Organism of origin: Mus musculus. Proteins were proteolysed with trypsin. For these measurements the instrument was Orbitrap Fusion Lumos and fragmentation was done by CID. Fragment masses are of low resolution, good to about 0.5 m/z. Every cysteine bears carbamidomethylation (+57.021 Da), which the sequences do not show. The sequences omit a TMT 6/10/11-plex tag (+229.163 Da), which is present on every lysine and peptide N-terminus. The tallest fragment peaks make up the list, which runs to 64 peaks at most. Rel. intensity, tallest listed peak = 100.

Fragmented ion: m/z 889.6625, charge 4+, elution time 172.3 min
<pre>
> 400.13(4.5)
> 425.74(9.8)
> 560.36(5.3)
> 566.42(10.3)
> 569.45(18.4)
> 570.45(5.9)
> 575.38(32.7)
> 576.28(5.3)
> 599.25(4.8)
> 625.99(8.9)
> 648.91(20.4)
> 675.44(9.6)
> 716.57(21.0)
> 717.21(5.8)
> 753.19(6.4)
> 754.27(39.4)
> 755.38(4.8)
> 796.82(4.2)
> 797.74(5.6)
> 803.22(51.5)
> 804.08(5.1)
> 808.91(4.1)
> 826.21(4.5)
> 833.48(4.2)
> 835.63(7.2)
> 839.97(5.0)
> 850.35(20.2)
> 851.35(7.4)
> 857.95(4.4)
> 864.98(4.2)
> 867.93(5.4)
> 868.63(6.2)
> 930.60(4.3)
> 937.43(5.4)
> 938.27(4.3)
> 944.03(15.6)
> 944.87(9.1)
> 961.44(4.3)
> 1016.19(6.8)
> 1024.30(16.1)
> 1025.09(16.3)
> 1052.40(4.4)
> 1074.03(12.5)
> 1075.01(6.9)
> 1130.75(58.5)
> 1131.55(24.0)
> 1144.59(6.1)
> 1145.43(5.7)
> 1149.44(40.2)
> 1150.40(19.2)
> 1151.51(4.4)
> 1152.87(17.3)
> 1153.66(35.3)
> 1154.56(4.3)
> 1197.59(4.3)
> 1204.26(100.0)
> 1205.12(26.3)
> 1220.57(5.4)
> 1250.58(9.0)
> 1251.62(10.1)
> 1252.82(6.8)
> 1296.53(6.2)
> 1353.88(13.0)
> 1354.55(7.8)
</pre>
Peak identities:
y_8++ 425.74
y_11++ 575.38
y_12++ 648.91
y_15++ 835.63
y_8+ 850.35
y_8+ isotope 851.35
y_9+ 937.43
b_13++ 944.03
y_10+ 1052.40
b_15++ 1074.03
b_16++ 1130.75
y_11+ 1149.44
y_11+ isotope 1150.40
b_17++ 1204.26
b_20++ 1353.88
Plausible peptides:
- EAEEEFW[Trp->Kynurenin]QNQHPQPYIFPDSPGGTSFER: 30%
- something unlisted: 70%
Observed mass: 3554.621 Da